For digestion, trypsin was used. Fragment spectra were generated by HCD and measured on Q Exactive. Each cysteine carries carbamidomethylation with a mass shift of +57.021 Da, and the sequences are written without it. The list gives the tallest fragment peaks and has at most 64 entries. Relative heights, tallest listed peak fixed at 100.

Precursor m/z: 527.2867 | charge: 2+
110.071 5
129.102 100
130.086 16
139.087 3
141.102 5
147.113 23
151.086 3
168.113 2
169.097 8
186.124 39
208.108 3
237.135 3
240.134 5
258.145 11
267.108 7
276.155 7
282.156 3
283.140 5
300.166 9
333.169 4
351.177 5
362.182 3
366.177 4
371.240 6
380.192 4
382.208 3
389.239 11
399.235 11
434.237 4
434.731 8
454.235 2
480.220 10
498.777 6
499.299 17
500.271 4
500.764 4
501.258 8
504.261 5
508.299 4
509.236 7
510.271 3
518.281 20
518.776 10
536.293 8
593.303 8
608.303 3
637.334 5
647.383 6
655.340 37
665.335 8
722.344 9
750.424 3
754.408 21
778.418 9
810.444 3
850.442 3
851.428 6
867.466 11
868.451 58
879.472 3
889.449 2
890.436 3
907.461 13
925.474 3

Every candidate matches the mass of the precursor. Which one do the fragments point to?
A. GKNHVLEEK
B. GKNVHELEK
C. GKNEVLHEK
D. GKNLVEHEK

Best fit: B

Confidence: very high
Ion assignments: {"H immonium": 110.071, "y1-18": 129.102, "y1-17": 130.086, "y1": 147.113, "b2-18": 168.113, "b2-17": 169.097, "b2": 186.124, "int VH": 237.135, "y2-18": 258.145, "int HE": 267.108, "y2": 276.155, "b3-18": 282.156, "b3-17": 283.140, "b3": 300.166, "b6(2+)": 333.169, "int NVH": 351.177, "int HEL-18": 362.182, "int VHE": 366.177, "a4": 371.240, "int HEL": 380.192, "b4-17": 382.208, "y3": 389.239, "b4": 399.235, "y7(2+)": 434.731, "b8(2+)": 454.235, "int NVHE": 480.220, "y8(2+)": 498.777, "y4-18": 500.271, "y4-17": 501.258, "a5": 508.299, "int HELE": 509.236, "y4": 518.281, "prec-17(2+)": 518.776, "b5": 536.293, "y5-18": 637.334, "y5": 655.340, "b6": 665.335, "a7": 750.424, "y6": 754.408, "b7": 778.418, "y7-18": 850.442, "y7-17": 851.428, "y7": 868.451, "a8": 879.472, "b8-18": 889.449, "b8-17": 890.436, "b8": 907.461}